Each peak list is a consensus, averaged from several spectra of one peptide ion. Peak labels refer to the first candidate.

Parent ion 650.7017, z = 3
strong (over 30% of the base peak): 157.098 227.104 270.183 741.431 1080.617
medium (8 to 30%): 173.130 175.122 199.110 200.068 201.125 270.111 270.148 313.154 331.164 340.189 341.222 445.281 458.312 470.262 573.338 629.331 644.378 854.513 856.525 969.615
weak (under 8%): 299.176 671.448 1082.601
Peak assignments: 175.122 is y1+, 458.312 is y4+, 573.338 is y5+, 644.378 is y6+, 741.431 is y7+, 854.513 is y8+, 1080.617 is y10+, 157.098 is b1+, 270.183 is b2+, 341.222 is b3+, 470.262 is b4+, 173.130 is SI-CO internal, 199.110 is PE-CO internal, 201.125 is SI internal, 227.104 is PE internal, 340.189 is LPE internal
Plausible peptides:
* [+43.0058]-IIAESISLPEIPADVLAR | 0.99
Modifications: carbamylation on the N-terminus
Formula: C87H148N22O28
Explained intensity: 75%
Order not fixed by the main ion series: S5-L8, P9-E10, V15-A17

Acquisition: This one is from Escherichia coli. Fragmentation = HCD.